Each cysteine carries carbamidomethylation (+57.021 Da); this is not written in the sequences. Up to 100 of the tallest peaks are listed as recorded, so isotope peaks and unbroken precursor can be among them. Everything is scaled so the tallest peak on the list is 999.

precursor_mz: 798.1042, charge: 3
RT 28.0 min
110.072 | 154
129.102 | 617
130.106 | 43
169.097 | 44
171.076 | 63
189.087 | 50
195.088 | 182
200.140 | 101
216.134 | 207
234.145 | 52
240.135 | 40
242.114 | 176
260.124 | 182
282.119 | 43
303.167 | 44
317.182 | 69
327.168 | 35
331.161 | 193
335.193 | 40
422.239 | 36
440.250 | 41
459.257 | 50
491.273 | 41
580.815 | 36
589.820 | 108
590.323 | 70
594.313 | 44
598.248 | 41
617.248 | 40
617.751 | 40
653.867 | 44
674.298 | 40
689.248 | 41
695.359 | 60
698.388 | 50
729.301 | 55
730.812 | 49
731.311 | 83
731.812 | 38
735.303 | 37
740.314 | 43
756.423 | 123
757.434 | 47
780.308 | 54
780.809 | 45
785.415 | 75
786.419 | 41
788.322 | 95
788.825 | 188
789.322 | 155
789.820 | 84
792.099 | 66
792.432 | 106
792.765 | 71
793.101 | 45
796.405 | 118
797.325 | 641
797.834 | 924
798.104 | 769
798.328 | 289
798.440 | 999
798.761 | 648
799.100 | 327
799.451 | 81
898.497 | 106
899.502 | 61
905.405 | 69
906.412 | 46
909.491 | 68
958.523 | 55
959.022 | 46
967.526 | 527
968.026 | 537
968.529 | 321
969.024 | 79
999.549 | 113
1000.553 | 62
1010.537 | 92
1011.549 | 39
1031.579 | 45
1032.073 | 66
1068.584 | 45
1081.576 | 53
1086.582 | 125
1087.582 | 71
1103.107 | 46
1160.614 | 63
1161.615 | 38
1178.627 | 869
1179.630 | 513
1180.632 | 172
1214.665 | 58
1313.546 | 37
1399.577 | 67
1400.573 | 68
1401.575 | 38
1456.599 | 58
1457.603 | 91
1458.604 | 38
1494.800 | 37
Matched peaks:
  234.145 y2
  335.193 y3
  594.313 y6
  695.359 y7
  796.405 y8
  909.491 y9
  1010.537 y10
  1081.576 y11
  1178.627 y12
  589.820 y12^2
  653.867 y13^2
  1494.800 y15
  967.526 y20^2
  1031.579 y21^2
  189.087 b2
  260.124 b3
  331.161 b4
  459.257 b5
  698.388 b8
  785.415 b9
  898.497 b10
  999.549 b11
  1086.582 b12
  1214.665 b13
  129.102 y1-H2O
  216.134 y2-H2O
  317.182 y3-H2O
  1160.614 y12-H2O
  580.815 y12-H2O^2
  958.523 y20-H2O^2
  171.076 b2-H2O
  242.114 b3-H2O
  491.273 b11-H2O^2
  303.167 a4
  792.099 prec-H2O^3
  792.432 prec-NH3^3
  798.104 prec^3
  169.097 int(PA)
  200.140 int(AK)
  240.135 int(PAA)
  327.168 int(PAAS)
  440.250 int(PAASI)
  130.106 y1-H2O iso1
  590.323 y12^2 iso1
  786.419 b9 iso1
  792.765 prec-NH3^3 iso1
  793.101 prec-NH3^3 iso2
  798.440 prec^3 iso1
  899.502 b10 iso1
  959.022 y20-H2O^2 iso1
  968.026 y20^2 iso1
  968.529 y20^2 iso2
  969.024 y20^2 iso3
  1000.553 b11 iso1
  1011.549 y10 iso1
  1032.073 y21^2 iso1
  1087.582 b12 iso1
  1161.615 y12-H2O iso1
  1179.630 y12 iso1
  1180.632 y12 iso2
What it could be:
1) STAAKPAASITSKPATLTTTSATSK: confident
Modified residues: none; Theoretical neutral mass: 2391.2857 Da; Error: +2.1 ppm; Explained intensity: 63%; Cleavages seen: 18 of 24

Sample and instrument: Sample organism: Homo sapiens. Fragmentation method: HCD.